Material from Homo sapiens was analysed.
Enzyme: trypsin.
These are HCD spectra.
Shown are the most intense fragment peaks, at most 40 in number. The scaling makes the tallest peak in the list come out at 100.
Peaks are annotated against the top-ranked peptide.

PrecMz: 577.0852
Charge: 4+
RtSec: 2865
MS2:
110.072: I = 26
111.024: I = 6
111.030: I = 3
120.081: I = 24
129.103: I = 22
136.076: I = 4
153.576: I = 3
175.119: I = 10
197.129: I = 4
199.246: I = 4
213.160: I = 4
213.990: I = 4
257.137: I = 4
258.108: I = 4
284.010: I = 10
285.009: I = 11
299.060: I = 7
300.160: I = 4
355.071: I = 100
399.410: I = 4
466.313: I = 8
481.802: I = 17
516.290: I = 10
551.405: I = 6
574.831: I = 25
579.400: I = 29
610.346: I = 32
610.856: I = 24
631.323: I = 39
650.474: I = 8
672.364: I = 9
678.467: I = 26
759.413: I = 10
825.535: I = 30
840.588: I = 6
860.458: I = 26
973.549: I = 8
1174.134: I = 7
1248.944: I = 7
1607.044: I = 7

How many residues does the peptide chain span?
Peptide length = 20 residues.

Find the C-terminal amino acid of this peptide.
R = arginine.

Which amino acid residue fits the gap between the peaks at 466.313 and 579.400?
They sit 113.087 apart, and that matches leucine or isoleucine (L/I) (residue mass 113.084).

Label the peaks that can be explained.
y1 +R	175.119
y4 +NNI	516.290
y5 +D	631.323
y6 +K	759.413
y7 +T	860.458
y8 +L	973.549
y12^2+	672.364
b4	466.313
b5 +L	579.400
b6 +V	678.467
b7 +F	825.535
b8^2+ +H	481.802
b10^2+ +AD	574.831
b11^2+ +A	610.346
a5	551.405
a6	650.474
PV internal	197.129
VL internal	213.160
ADA internal	258.108
immonium H	110.072
immonium F	120.081

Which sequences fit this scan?
RIPVLVFHADAILTKDNNIR (confidence 0.99)

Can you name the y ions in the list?
y1, y4, y5, y6, y7, y8 and y12.

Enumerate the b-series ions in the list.
b4, b5, b6, b7, b8, b10 and b11.